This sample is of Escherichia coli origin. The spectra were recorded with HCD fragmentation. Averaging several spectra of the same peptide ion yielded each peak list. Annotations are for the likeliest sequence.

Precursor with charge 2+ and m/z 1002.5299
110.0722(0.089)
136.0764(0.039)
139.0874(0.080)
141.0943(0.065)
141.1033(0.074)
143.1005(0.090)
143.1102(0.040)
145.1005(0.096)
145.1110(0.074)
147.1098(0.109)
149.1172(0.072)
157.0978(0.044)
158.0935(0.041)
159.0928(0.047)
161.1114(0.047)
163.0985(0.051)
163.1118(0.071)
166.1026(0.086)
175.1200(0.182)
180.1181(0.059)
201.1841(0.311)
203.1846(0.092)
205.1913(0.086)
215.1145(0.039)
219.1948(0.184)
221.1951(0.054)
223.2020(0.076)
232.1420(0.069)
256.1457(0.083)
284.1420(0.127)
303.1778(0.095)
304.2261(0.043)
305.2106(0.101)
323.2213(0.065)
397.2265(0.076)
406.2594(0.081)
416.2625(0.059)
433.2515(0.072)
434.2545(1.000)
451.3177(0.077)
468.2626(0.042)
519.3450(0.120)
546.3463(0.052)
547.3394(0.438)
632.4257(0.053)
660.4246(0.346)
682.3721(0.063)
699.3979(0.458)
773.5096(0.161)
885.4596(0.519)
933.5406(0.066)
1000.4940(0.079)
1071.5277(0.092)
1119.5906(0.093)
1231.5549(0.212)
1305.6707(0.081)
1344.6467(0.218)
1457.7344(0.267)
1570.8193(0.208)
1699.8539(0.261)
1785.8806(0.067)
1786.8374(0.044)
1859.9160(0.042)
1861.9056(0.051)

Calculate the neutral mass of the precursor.
Mass (neutral) 2003.045 Da, computed as (m/z − 1.00728) × 2.

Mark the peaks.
{"y1-NH3+": 158.0935, "imm W": 159.0928, "y1+": 175.1200, "y2-NH3+": 215.1145, "y2+": 232.1420, "int(PW-CO)": 256.1457, "int(PW)": 284.1420, "y3+": 303.1778, "whole tag": 305.2106, "int(PWL)": 397.2265, "a1+": 406.2594, "y4+": 416.2625, "b1+": 434.2545, "int(PWLA)": 468.2626, "a2+": 519.3450, "b2+": 547.3394, "a3+": 632.4257, "b3+": 660.4246, "y6-NH3+": 682.3721, "y6+": 699.3979, "b4+": 773.5096, "y8+": 885.4596, "b5+": 933.5406, "y9+": 1000.4940, "y10+": 1071.5277, "b7+": 1119.5906, "y11+": 1231.5549, "b9+": 1305.6707, "y12+": 1344.6467, "y13+": 1457.7344, "y14+": 1570.8193}

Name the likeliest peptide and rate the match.
1) [iTRAQ8plex]-EILLC[Carbamidomethyl]ADGEPWLAGR (very strong, 99%)

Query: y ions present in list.
y1, y2, y3, y4, y6, y8, y9, y10, y11, y12, y13 and y14.

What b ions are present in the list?
b1, b2, b3, b4, b5, b7 and b9.